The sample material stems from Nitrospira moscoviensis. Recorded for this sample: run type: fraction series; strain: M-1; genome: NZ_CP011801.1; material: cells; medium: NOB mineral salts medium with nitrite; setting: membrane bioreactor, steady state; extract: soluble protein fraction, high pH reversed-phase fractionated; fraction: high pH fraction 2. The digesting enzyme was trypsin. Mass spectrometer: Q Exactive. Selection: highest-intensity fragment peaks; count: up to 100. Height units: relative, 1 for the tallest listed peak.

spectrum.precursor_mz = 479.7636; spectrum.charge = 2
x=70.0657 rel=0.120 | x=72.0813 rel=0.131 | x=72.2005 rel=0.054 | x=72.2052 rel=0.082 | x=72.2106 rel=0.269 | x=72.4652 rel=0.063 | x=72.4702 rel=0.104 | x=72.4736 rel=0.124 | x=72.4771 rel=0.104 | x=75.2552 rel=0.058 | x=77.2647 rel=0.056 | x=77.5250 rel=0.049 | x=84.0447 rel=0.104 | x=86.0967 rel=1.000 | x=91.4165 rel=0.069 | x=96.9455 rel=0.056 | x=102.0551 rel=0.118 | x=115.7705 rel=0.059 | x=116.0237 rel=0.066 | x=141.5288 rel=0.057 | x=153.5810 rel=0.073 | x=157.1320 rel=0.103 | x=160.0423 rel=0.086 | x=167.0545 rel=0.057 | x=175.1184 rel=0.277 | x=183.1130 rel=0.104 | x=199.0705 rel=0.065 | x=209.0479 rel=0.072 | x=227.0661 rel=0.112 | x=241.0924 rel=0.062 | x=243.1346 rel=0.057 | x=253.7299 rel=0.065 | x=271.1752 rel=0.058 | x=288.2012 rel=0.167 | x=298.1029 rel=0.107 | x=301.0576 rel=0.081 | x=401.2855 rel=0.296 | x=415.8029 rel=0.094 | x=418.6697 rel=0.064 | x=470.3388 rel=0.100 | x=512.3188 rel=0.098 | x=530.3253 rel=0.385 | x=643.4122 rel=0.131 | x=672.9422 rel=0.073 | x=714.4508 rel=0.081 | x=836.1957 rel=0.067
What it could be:
1. EDALELLR (almost certain, 99%)
PTMs: none
Chemical formula: C41H71N11O15
Cleavages seen: 6 of 7
Protein's organism: Nitrospira moscoviensis
Residues whose order the peaks leave open: E1-D2
Fragment assignments:
84.04	imm(E-H2O)
86.10	imm(L/I)
102.06	a1
175.12	y1
227.07	b2-H2O
243.13	internal-LE
271.18	y2-NH3
288.20	y2
298.10	b3-H2O
401.29	y3
512.32	y4-H2O
530.33	y4
643.41	y5
714.45	y6